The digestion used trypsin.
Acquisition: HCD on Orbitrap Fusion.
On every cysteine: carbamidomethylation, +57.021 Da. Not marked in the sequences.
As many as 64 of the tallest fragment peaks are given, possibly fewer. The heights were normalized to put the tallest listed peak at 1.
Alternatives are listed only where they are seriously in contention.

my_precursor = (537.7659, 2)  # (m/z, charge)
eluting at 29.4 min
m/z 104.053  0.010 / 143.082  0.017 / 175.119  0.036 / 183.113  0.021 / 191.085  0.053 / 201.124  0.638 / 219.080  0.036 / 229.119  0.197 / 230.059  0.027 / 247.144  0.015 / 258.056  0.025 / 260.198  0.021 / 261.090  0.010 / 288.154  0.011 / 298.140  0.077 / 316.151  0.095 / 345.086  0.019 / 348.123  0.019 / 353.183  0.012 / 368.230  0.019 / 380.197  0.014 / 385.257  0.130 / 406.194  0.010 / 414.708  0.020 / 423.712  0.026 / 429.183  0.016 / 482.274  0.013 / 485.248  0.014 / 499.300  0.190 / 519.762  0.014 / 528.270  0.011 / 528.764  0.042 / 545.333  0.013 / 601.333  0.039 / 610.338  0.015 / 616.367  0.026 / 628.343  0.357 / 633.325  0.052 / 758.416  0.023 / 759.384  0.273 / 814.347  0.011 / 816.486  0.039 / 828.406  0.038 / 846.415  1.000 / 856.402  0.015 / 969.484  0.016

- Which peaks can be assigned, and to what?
  175.12: y1+ +R, 385.26: y3+ +PI, 499.30: y4+ +N, 628.34: y5+ +E, 759.38: y6+ +M, 380.20: y6++, 846.42: y7+ +S, 423.71: y7++, 229.12: b2+ +DL, 316.15: b3+ +S, 368.23: y3-NH3+, 482.27: y4-NH3+, 610.34: y5-H2O+, 828.41: y7-H2O+, 414.71: y7-H2O++, 298.14: b3-H2O+, 429.18: b4-H2O+, 201.12: a2+, 288.15: a3+, 528.76: parent-H2O++, 191.09: int(SM-CO), 219.08: int(SM), 261.09: int(ME), 348.12: int(SME), 104.05: Imm-M

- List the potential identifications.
  DLSMENPIR 0.99

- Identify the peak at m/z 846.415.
  m/z 846.415 is assigned as y7+, that is, the last 7 residues (SMENPIR), charge 1+.